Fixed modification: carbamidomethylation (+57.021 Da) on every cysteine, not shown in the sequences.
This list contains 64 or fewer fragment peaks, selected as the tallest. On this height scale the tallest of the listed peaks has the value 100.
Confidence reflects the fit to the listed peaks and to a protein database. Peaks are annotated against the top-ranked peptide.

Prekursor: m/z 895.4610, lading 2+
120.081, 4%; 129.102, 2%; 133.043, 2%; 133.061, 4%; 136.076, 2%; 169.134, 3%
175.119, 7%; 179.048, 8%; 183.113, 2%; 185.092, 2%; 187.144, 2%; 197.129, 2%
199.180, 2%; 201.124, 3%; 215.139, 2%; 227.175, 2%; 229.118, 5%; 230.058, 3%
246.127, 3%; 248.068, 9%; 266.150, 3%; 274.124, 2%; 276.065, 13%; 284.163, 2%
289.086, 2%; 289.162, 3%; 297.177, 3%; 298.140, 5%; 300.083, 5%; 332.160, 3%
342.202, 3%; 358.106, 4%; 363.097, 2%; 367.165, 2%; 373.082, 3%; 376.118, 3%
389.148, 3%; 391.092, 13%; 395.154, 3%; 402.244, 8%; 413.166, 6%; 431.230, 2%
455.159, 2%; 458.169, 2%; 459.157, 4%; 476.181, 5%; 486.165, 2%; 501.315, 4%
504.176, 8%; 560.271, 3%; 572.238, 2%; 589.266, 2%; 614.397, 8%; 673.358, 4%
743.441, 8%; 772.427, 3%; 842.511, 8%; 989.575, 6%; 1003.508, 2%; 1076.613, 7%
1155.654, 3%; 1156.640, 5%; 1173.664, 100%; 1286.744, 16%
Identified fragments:
- 120.081: Imm-F
- 133.043: Imm-C(cam)
- 175.119: y1
- 185.092: int PS
- 201.124: a2
- 229.118: b2
- 246.127: int CL-CO
- 248.068: int N(deam)C-CO
- 274.124: int CL
- 276.065: int N(deam)C
- 289.162: y2
- 332.160: int PSF
- 342.202: int VEL
- 389.148: int N(deam)CL
- 391.092: int DN(deam)C
- 402.244: y3
- 431.230: int PSFV
- 476.181: a4
- 486.165: b4-H2O
- 501.315: y4
- 504.176: b4
- 560.271: int PSFVE
- 614.397: y5
- 673.358: int PSFVEL
- 743.441: y6
- 842.511: y7
- 989.575: y8
- 1076.613: y9
- 1155.654: y10-H2O
- 1156.640: y10-NH3
- 1173.664: y10
- 1286.744: y11
Proposed peptide: IDN(deam)CLPSFVELVLNR, confident
Formula: C79H128N20O25S | Calculated monoisotopic mass: 1788.9080 Da | Error: -0.3 ppm | Bonds covered: 12 of 14 | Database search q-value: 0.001

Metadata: The study covers Spodoptera frugiperda and Trichoplusia ni. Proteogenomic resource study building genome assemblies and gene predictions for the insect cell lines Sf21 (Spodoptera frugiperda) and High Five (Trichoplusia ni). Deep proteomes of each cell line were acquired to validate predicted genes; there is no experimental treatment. Recorded for this sample: strain: Sf21; material: cells; extract: tryptic peptides, high pH reversed-phase prefractionated; method: MaxQuant Andromeda peak list, HCD FTMS. The enzyme used for digestion was trypsin. Fragment peaks have been charge-reduced to 1+ wherever their charge could be determined.